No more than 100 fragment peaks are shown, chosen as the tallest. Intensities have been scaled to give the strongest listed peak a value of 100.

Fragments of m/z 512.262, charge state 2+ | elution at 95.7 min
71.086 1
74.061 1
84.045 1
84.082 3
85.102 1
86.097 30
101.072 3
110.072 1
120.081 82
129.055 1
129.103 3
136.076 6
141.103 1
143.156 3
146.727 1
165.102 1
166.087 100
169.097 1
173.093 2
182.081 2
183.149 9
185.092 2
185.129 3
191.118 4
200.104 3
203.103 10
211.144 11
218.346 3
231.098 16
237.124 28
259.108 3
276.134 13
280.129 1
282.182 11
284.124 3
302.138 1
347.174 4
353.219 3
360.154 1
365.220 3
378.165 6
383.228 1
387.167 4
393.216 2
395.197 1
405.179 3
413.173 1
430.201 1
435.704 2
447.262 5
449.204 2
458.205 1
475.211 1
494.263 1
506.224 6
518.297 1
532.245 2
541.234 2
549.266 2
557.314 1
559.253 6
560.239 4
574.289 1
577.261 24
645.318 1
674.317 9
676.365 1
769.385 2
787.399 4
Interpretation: TEFQAPLAF
Reliability: 99%
Molecular formula: C49H70N10O14 | Cleavages seen: 7 of 8
Peaks accounted for: [(74.06, "a1"), (84.05, "immonium E-H2O"), (86.10, "immonium L/I"), (101.07, "immonium Q"), (120.08, "immonium F"), (141.10, "internal AP-CO"), (166.09, "y1"), (169.10, "internal AP"), (183.15, "internal PL-CO"), (185.13, "internal LA"), (200.10, "internal QA"), (203.10, "a2"), (211.14, "internal PL"), (231.10, "b2"), (237.12, "y2"), (276.13, "internal FQ"), (282.18, "internal APL"), (347.17, "internal FQA"), (353.22, "internal APLA"), (360.15, "b3-H2O"), (378.17, "b3"), (387.17, "internal EFQ-H2O"), (405.18, "internal EFQ"), (447.26, "y4"), (506.22, "b4"), (518.30, "y5"), (549.27, "a5"), (559.25, "b5-H2O"), (560.24, "b5-NH3"), (577.26, "b5"), (674.32, "b6"), (769.39, "b7-H2O"), (787.40, "b7")]

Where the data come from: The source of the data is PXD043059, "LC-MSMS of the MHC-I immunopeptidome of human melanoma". Derived from Homo sapiens. Recorded for this sample: extract: MHC class I immunoprecipitated peptides. Enzyme: none (no digestion step). The measurements were made on orbitrap.